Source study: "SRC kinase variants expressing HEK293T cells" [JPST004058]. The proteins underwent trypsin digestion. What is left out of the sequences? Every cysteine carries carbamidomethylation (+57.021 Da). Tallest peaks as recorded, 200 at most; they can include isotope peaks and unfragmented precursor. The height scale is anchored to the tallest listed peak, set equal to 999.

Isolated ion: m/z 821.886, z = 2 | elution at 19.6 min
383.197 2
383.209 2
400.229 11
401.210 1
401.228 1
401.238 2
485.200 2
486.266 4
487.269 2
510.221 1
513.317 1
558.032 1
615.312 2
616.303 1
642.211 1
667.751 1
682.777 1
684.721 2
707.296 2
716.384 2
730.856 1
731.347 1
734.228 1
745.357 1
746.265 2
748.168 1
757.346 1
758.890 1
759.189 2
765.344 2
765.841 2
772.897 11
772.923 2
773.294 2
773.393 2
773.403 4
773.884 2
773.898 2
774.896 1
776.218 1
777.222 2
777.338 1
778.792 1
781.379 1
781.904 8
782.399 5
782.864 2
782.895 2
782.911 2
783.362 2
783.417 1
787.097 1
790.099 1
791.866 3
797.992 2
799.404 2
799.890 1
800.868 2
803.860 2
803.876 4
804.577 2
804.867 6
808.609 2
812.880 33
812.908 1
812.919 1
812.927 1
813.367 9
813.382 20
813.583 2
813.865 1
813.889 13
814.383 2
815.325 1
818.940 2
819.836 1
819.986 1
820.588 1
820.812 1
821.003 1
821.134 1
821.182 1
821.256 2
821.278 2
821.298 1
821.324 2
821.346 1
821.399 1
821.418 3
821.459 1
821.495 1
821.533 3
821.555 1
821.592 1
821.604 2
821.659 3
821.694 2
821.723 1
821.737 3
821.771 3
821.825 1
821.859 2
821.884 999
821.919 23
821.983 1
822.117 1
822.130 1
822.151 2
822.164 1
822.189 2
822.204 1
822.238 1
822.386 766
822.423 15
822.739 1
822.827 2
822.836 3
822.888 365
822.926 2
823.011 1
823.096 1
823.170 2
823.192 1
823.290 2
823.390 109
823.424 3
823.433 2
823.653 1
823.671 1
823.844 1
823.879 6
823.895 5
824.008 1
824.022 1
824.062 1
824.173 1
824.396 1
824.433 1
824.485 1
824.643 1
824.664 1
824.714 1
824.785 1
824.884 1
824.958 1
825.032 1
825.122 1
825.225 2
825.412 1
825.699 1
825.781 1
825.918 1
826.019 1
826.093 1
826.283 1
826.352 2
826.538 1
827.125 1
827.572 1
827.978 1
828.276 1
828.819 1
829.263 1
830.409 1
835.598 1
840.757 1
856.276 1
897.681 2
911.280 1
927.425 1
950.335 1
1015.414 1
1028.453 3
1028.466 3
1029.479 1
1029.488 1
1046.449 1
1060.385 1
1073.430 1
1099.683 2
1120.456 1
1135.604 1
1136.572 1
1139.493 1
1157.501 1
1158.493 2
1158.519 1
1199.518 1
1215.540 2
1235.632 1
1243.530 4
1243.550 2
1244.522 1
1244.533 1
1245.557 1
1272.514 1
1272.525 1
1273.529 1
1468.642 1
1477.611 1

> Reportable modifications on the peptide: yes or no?
Affirmative: phosphorylation on Y8.

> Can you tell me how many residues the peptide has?
It has 13 residues.

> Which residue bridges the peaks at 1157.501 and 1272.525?
The gap comes to 115.024. The residue that fits is aspartate (D), residue mass 115.027.

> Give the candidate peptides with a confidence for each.
LTRDETNY[+79.9663]GIPQR (very high)

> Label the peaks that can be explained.
y3 = 400.229; y4 = 513.317; y6 = 813.367; y7 = 927.425; y8 = 1028.453; y9 = 1157.501; y10 = 1272.525; y12^2+ = 765.344; b4 = 486.266; b5 = 615.312; b7 = 830.409; b8 = 1073.430; b10 = 1243.530; b12 = 1468.642; y3-NH3 = 383.209; y9-H2O = 1139.493; a10 = 1215.540; parent-H3PO4^2+ = 772.897; parent-H2O^2+ = 812.880; parent^2+ = 821.884; y3 13C = 401.228; b4 13C = 487.269; y12^2+ 13C = 765.841; parent-H3PO4^2+ 13C = 773.393; parent-H3PO4^2+ 13C2 = 773.898; b10 13C = 1244.522; b10 13C = 1244.533; y10 13C = 1273.529

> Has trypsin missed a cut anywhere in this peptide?
After R3; 1 in total.

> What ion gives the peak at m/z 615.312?
m/z 615.312, ion b5, the first 5 residues (LTRDE), charge 1+.

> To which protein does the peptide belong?
Small ribosomal subunit protein RACK1 (RACK1, P63244), residues 45 to 57.

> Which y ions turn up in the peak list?
y3, y4, y6, y7, y8, y9, y10 and y12.